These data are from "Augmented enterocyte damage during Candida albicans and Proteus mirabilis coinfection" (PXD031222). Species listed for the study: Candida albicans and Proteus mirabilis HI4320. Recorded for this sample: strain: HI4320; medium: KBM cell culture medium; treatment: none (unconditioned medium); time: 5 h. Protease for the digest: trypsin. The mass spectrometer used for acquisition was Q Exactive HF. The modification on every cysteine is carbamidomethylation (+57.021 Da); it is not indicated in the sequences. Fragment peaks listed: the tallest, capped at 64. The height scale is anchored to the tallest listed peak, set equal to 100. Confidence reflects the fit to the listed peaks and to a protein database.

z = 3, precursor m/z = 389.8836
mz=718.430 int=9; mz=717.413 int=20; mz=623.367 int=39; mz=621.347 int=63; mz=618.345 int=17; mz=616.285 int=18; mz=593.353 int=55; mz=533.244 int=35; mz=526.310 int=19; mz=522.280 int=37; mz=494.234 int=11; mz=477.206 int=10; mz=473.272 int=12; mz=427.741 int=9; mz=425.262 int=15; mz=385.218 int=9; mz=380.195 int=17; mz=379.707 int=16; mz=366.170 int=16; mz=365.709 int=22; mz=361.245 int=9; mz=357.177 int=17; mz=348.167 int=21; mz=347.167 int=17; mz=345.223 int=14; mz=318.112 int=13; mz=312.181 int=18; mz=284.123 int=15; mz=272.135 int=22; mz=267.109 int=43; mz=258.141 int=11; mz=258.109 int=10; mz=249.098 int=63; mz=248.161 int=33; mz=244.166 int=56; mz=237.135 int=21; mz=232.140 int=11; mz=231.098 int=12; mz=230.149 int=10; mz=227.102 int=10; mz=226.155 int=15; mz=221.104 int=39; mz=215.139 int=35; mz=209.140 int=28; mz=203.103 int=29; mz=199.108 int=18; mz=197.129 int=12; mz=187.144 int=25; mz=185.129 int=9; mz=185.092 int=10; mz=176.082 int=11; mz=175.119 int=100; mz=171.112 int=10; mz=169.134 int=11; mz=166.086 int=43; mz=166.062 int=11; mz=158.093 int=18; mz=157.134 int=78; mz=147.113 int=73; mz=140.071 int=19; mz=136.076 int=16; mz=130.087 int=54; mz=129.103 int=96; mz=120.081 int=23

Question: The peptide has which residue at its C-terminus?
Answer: Lysine, written K.

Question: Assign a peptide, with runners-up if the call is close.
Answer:
- AIEHVEQLTK | 0.99

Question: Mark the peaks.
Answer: 129.103 y1-H2O, 157.134 a2, 147.113 y1, 130.087 y1-NH3, 248.161 y2, 717.413 y6, 618.345 y5, 230.149 y2-H2O, 361.245 y3, 185.129 b2, 427.741 y7++
Likely co-fragmented peptide: RDIHVHVPEGATPK [z=4] - 244.166 y2, 272.135 b2, 385.218 b3, 473.272 y5, 522.280 b4, 621.347 b5